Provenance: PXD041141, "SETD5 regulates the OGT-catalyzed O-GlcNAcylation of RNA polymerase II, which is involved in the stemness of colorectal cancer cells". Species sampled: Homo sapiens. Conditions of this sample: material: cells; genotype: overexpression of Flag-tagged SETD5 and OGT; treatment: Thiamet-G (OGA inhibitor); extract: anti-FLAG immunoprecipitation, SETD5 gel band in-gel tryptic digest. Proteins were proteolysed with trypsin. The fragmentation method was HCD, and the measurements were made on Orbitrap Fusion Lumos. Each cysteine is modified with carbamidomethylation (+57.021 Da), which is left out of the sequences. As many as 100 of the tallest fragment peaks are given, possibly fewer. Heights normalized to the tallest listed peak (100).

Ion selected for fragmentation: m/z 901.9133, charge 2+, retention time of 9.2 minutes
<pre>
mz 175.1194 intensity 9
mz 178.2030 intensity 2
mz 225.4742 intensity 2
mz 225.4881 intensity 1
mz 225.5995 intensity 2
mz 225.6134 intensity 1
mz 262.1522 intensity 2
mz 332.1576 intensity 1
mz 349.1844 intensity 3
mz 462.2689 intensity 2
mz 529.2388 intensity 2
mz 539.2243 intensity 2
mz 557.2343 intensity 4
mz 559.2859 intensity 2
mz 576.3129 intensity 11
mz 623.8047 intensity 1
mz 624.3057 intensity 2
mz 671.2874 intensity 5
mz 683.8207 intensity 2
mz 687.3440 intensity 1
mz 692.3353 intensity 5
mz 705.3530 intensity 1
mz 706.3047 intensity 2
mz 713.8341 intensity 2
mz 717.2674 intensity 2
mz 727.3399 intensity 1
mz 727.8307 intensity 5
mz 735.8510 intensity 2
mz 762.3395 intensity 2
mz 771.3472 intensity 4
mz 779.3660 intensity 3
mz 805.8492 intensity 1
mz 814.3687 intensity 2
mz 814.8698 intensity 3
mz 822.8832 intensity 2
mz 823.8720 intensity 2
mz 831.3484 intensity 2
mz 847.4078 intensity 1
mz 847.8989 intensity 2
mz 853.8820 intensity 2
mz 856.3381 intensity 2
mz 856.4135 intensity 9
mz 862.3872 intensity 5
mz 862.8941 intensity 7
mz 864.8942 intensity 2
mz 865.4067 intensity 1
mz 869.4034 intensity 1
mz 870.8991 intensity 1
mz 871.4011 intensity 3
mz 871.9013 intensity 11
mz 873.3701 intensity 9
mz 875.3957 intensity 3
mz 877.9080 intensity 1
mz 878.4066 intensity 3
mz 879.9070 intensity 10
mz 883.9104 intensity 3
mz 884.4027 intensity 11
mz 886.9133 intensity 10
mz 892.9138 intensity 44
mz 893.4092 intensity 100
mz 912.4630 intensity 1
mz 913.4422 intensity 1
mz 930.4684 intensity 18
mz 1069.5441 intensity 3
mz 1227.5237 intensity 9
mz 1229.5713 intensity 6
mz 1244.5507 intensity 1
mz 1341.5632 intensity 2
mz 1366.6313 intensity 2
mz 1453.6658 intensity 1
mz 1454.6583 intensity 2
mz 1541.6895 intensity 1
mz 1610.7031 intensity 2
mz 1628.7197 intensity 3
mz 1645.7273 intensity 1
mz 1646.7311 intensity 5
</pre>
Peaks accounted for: y1 +R = 175.1194, y2 +S = 262.1522, y3 +S = 349.1844, y4 +I = 462.2689, y5 +N = 576.3129, y6 +E = 705.3530, y8 +PQ = 930.4684, y10(2+) +CR = 623.8047, y11(2+) +H = 692.3353, y12(2+) +S = 735.8510, y13(2+) +S = 779.3660, y14(2+) +S = 822.8832, b6 = 557.2343, b7 +C = 717.2674, b8 +R = 873.3701, b11 +PQE = 1227.5237, b12 +N = 1341.5632, b12(2+) = 671.2874, b13 +I = 1454.6583, b13(2+) = 727.8307, b14 +S = 1541.6895, b14(2+) = 771.3472, b15 +S = 1628.7197, b15(2+) = 814.8698, y3-NH3 = 332.1576, y5-NH3 = 559.2859, y6-H2O = 687.3440, y8-H2O = 912.4630, y8-NH3 = 913.4422, y9-NH3 = 1069.5441, y10-NH3 = 1229.5713, y11-NH3 = 1366.6313, y11-NH3(2+) = 683.8207, y12-NH3 = 1453.6658, y12-NH3(2+) = 727.3399, y14-NH3(2+) = 814.3687, y15-NH3(2+) = 864.8942, b6-H2O = 539.2243, b8-NH3 = 856.3381, b14-H2O(2+) = 762.3395, b15-H2O = 1610.7031, b15-H2O(2+) = 805.8492, a6 = 529.2388, parent-H2O(2+) = 892.9138, parent-NH3(2+) = 893.4092, y10(2+) M+1 = 624.3057
Putative peptide: GTSSSHCRPQENISSR
How sure: confident
Mods: only the fixed ones; Formula: C69H115N27O28S; Calculated monoisotopic mass: 1801.8126 Da; Share of listed intensity explained: 74%; Bonds covered: 13 of 15; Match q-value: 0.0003; Observed mass: 1801.812 Da